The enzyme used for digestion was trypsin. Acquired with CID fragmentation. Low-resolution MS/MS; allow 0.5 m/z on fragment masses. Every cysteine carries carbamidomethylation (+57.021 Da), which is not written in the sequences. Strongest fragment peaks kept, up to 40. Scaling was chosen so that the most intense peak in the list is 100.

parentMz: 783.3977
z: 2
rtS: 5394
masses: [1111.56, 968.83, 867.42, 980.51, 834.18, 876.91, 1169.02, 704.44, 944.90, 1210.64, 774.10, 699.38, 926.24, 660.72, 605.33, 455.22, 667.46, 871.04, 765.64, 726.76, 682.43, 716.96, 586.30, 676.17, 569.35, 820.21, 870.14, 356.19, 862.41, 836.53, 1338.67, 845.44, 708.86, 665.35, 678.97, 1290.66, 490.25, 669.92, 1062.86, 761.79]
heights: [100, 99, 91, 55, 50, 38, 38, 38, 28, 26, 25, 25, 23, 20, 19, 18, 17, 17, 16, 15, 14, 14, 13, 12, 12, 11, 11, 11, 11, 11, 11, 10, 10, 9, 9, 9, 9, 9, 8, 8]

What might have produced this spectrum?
{"LNQVMLYVDDVEK": 0.99}

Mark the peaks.
ion	m/z
y4	490.25
y5 +D	605.33
y6 +V	704.44
y7 +Y	867.42
y8 +L	980.51
y9 +M	1111.56
y10 +V	1210.64
y11 +Q	1338.67
y11++	669.92
b3 +LNQ	356.19
b4 +V	455.22
b5 +M	586.30
b6 +L	699.38
b7 +Y	862.41
b11	1290.66
b5-NH3	569.35
b6-NH3	682.43
b7-NH3	845.44

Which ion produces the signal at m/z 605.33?
At m/z 605.33 the ion is y5, which denotes the last 5 residues (DDVEK), charge 1+.